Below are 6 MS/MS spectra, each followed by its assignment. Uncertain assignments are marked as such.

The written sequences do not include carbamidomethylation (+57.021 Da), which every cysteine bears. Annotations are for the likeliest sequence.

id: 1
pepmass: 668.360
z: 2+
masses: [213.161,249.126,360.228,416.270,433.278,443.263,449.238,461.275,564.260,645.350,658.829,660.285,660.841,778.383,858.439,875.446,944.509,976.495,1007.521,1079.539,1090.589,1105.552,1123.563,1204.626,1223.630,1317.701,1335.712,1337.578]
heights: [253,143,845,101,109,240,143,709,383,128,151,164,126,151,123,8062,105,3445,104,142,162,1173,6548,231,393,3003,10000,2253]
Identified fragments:
  213.161 b2+
  360.228 b3+
  433.278 a4+
  443.263 b4-H2O+
  449.238 y5+
  461.275 b4+
  564.260 y6+
  875.446 y8+
  944.509 b8+
  976.495 y9+
  1105.552 y10-H2O+
  1123.563 y10+
  1204.626 y11-H2O+
  1335.712 parent+
Peptide: LVFTPK[+86.0368]DGSSAK (prob. 90%)
Monoisotopic mass: 1334.7082 Da
Protein: Isocitrate dehydrogenase [NADP], mitochondrial (Idh2, P54071)
Position in protein: 194-205
Species: Mus musculus
Order not shown by the fragments: L1-V2, P5-K6, S9-K12

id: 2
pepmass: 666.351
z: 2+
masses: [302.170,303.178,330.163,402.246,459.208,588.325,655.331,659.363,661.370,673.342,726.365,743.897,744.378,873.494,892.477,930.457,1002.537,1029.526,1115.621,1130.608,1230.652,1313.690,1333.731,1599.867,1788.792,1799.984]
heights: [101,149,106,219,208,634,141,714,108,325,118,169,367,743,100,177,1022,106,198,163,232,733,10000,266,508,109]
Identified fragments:
  302.170 a3+
  303.178 y2+
  330.163 b3+
  402.246 y3+
  459.208 b4+
  588.325 y4+
  655.331 b5-H2O+
  659.363 y5+
  673.342 b5+
  726.365 b6-H2O+
  744.378 b6+
  873.494 y6+
  930.457 b7+
  1002.537 y7+
  1029.526 b8+
  1115.621 y8+
  1230.652 y9+
Peptide: TDLEK[+86.0368]AWVQR (prob. 90%)
Monoisotopic mass: 1330.6881 Da
Protein: Spectrin alpha chain, non-erythrocytic 1 (Sptan1, P16546)
Position in protein: 1428-1437
Species: Mus musculus
Order not shown by the fragments: Q9-R10

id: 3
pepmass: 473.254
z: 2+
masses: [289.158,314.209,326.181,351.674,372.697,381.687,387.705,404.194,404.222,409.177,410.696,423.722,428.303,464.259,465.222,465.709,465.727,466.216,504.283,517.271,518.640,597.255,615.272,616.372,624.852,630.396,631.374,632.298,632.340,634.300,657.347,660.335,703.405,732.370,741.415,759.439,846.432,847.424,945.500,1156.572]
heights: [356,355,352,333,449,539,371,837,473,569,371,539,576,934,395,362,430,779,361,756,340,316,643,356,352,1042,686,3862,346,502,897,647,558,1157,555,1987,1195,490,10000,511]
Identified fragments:
  289.158 y2+
  314.209 b2+
  404.194 y3+
  423.722 y6++
  517.271 y4+
  615.272 y5-NH3+
  632.298 y5+
  657.347 b5+
  846.432 y6+
  945.500 parent+
Peptide: VK[+86.0368]DLDNR (prob. 90%)
Monoisotopic mass: 944.4927 Da
Protein: Dolichyl-diphosphooligosaccharide--protein glycosyltransferase subunit STT3A (Stt3a, P46978)
Position in protein: 694-700
Species: Mus musculus
Order not shown by the fragments: N6-R7

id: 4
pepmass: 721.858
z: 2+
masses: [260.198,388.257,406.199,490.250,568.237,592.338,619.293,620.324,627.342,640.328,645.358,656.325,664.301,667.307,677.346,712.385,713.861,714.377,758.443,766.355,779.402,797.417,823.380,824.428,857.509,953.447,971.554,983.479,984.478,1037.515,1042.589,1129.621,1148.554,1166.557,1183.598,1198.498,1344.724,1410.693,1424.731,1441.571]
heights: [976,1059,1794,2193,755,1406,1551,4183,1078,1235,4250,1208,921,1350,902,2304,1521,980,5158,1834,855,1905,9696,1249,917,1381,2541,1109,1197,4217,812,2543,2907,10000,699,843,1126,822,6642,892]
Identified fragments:
  406.199 b3+
  490.250 y4+
  619.293 y5+
  620.324 b4+
  640.328 y10++
  677.346 b5+
  766.355 y6+
  823.380 y7+
  824.428 b6+
  953.447 b7+
  1037.515 y8+
  1148.554 y9-H2O+
  1166.557 y9+
Peptide: YLEK[+86.0368]GFEDEVK (prob. 90%)
Monoisotopic mass: 1441.6977 Da
Protein: eIF5-mimic protein 2 (Bzw1, Q9CQC6)
Position in protein: 123-133
Species: Mus musculus
Order not shown by the fragments: D8-K11

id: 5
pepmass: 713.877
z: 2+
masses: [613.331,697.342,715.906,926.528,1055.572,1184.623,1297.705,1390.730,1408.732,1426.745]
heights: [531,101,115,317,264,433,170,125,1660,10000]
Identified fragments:
  613.331 y5+
  697.342 b5-H2O+
  926.528 y7+
  1055.572 y8+
  1184.623 y9+
  1297.705 y10+
  1426.745 parent+
Peptide: ELEEK[+86.0368]VSELHK (prob. 40%)

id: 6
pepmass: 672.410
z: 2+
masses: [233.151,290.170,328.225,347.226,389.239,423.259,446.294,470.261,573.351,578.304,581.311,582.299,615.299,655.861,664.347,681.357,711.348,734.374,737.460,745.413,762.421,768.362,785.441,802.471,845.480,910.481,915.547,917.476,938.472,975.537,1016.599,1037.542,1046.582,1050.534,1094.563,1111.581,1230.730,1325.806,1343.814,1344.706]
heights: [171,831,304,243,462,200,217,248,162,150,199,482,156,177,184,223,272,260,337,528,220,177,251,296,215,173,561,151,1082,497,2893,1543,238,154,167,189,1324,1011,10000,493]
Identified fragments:
  328.225 b2+
  347.226 y3+
  446.294 y4+
  470.261 IQDL internal
  785.441 b6+
  802.471 y7+
  915.547 y8+
  1016.599 y9+
  1230.730 y10+
  1343.814 parent+
Peptide: IK[+86.0368]TIQDLVSLK (prob. 90%)
Monoisotopic mass: 1342.8072 Da
Protein: Translocation protein SEC63 homolog (Sec63, Q8VHE0)
Position in protein: 406-416
Species: Mus musculus
Order not shown by the fragments: Q5-D6, S9-K11

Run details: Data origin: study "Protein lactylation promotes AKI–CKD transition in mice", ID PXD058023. The analysed material came from Mus musculus. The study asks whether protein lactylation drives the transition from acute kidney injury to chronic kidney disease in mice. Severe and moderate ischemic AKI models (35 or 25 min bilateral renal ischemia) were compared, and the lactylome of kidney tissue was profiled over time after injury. Peptides were produced with trypsin as the protease. Instrument = timsTOF Pro. Multiply charged fragments may be listed at their singly charged m/z, since the data were charge-deconvoluted.